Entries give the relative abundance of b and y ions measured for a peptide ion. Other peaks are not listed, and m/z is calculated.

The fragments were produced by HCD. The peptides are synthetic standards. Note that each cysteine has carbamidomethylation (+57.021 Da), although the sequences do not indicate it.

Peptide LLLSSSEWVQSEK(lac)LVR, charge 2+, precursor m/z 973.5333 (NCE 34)
175.119	100 "y1"
227.175	82 "b2"
274.187	7 "y2"
340.259	8 "b3"
387.271	11 "y3"
587.388	16 "y4"
803.462	38 "y6"
860.449	7 "y14^2"
931.521	60 "y7"
1030.589	67 "y8"
1216.668	53 "y9"
1345.711	19 "y10"
1432.743	27 "y11"
1519.775	32 "y12"
1606.807	33 "y13"
1719.891	14 "y14"

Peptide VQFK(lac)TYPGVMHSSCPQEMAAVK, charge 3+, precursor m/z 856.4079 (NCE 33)
147.113	44 "y1"
228.134	100 "b2"
246.181	15 "y2"
317.218	50 "y3"
375.203	23 "b3"
388.255	12 "y4"
519.296	16 "y5"
839.430	11 "b6"
873.450	25 "y8"

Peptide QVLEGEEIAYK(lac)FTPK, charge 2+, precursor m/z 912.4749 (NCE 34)
147.113	69 "y1"
228.134	100 "b2"
244.166	100 "y2"
341.218	38 "b3"
345.213	48 "y3"
492.282	12 "y4"
677.848	52 "y11^2"
692.398	16 "y5"
926.498	23 "y7"
1039.582	10 "y8"
1168.625	12 "y9"

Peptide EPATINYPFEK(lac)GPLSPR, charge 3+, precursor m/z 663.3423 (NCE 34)
175.119	100 "y1"
227.103	20 "b2"
272.172	23 "y2"
285.174	9 "y5^2"
359.204	20 "y3"
472.288	14 "y4"
569.341	40 "y5"
600.325	17 "y10^2"
626.314	16 "b6"
626.362	65 "y6"
789.378	15 "b7"
826.478	31 "y7"
955.521	33 "y8"
1033.499	9 "b9"
1102.589	11 "y9"
1199.642	15 "y10"

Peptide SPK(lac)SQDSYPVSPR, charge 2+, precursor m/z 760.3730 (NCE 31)
175.119	29 "y1"
185.092	29 "b2"
272.172	47 "y2"
358.167	1 "b6^2"
359.204	49 "y3"
385.208	100 "b3"
458.272	4 "y4"
472.240	19 "b4"
524.757	3 "y9^2"
555.325	84 "y5"
581.275	5 "b10^2"
600.299	2 "b5"
673.317	1 "b12^2"
715.326	11 "b6"
716.857	3 "y12^2"
802.358	1 "b7"
805.420	24 "y7"
920.447	30 "y8"
965.421	2 "b8"
1048.506	15 "y9"
1062.474	3 "b9"
1135.538	42 "y10"
1161.542	1 "b10"
1335.654	1 "y11"

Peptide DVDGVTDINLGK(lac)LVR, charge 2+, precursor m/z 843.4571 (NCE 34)
175.119	30 "y1"
215.103	26 "b2"
274.187	6 "y2"
330.130	8 "b3"
387.151	38 "b4"
387.271	10 "y3"
486.219	5 "b5"
644.409	30 "y5"
757.493	12 "y6"
871.536	45 "y7"
984.620	31 "y8"
1099.647	33 "y9"
1200.695	100 "y10"
1299.763	5 "y11"
1356.785	9 "y12"
1471.812	8 "y13"

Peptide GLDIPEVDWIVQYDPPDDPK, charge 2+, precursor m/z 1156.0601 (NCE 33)
147.113	6 "y1"
171.113	18 "b2"
244.166	28 "y2"
286.140	57 "b3"
359.193	2 "y3"
399.224	4 "b4"
571.272	7 "y5"
668.325	100 "y6"
783.352	4 "y7"
839.415	4 "b8"
946.415	3 "y8"
1025.494	3 "b9"
1074.474	4 "y9"
1138.578	3 "b10"
1173.542	6 "y10"
1286.626	4 "y11"
1587.733	2 "y13"

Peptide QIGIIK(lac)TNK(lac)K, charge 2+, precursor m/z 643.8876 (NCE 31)
147.113	17 "y1"
242.150	34 "b2"
299.171	27 "b3"
347.229	23 "y2"
381.721	3 "y5^2"
412.255	10 "b4"
438.263	20 "y6^2"
461.272	24 "y3"
494.806	2 "y7^2"
523.316	1 "y8^2"
525.340	3 "b5"
562.320	74 "y4"
579.858	2 "y9^2"
725.456	1 "b6"
762.436	92 "y5"
875.520	95 "y6"
988.604	10 "y7"
1045.625	100 "y8"
1140.662	1 "b9"
1158.709	4 "y9"